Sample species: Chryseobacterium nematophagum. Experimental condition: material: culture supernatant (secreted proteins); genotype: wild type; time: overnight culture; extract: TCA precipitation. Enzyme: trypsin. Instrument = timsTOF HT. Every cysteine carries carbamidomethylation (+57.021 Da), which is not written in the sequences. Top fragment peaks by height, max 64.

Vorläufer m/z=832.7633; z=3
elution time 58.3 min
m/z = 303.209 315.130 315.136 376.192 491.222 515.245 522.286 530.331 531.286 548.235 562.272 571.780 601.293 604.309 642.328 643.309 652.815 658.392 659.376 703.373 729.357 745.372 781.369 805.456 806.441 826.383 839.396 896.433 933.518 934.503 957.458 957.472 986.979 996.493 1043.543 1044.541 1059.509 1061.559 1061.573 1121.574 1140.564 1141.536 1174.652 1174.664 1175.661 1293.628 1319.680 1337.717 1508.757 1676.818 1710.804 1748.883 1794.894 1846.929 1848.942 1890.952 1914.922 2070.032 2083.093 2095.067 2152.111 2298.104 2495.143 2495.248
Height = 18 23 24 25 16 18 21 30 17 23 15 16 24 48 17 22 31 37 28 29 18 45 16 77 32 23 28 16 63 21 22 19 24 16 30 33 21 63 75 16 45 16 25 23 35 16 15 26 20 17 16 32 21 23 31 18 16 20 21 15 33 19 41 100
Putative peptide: AN[Deamidated]QVTQSNITTYLQQFQNLGVK
Certainty: 0.50
Other contenders: ANQ[Deamidated]VTQSNITTYLQQFQNLGVK 0.50
Positional isomers that this scan does not fully resolve.
Annotated peaks (top candidate):
| m/z | ion |
|---|---|
| 530.331 | y5 |
| 658.392 | y6 |
| 805.456 | y7 |
| 933.518 | y8 |
| 1061.573 | y9 |
| 531.286 | y9^2 |
| 1174.652 | y10 |
| 1337.717 | y11 |
| 2083.093 | y18 |
| 315.130 | b3 |
| 515.245 | b5 |
| 643.309 | b6 |
| 957.458 | b9 |
| 1044.541 | y9-17 |
| 826.383 | b8-18 |
| 1141.536 | b11-18 |
| 1175.661 | y10 M+1 |